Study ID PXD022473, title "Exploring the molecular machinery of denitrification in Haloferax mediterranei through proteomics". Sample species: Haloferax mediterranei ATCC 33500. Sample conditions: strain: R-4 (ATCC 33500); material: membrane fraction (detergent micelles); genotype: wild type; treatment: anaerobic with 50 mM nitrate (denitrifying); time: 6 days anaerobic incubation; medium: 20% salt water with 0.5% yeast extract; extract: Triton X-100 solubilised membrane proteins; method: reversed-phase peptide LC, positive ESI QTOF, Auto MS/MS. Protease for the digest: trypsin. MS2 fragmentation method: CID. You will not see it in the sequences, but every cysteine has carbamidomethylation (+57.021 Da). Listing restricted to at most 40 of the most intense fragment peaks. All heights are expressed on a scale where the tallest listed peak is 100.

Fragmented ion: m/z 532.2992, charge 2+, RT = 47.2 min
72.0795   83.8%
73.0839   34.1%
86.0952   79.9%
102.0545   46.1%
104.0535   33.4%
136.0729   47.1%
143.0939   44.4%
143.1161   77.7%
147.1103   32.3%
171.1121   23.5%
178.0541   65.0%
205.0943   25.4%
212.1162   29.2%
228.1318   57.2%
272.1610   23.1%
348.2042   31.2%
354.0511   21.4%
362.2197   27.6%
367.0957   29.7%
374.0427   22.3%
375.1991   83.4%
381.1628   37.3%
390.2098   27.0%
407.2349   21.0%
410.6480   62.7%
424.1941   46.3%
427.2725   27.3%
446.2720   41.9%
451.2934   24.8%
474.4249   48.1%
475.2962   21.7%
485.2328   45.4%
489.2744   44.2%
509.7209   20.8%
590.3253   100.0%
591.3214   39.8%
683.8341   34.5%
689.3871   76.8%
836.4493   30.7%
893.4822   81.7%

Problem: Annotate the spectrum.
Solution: 390.2098 y4 | 489.2744 y5 +V | 590.3253 y6 +T | 689.3871 y7 +V | 836.4493 y8 +F | 893.4822 y9 +G | 171.1121 b2 +VA | 228.1318 b3 +G | 375.1991 b4 +F | 143.1161 a2 | 72.0795 imm V

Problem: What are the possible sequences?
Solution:
1. VAGFVTVTGGR 99%

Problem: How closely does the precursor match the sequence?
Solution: m/z (calc) = 532.2984; error = +1.6 ppm.

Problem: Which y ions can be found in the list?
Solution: y4, y5, y6, y7, y8 and y9.

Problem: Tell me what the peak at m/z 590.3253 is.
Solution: Assignment for m/z 590.3253: y6, i.e. the last 6 residues (TVTGGR), charge 1+.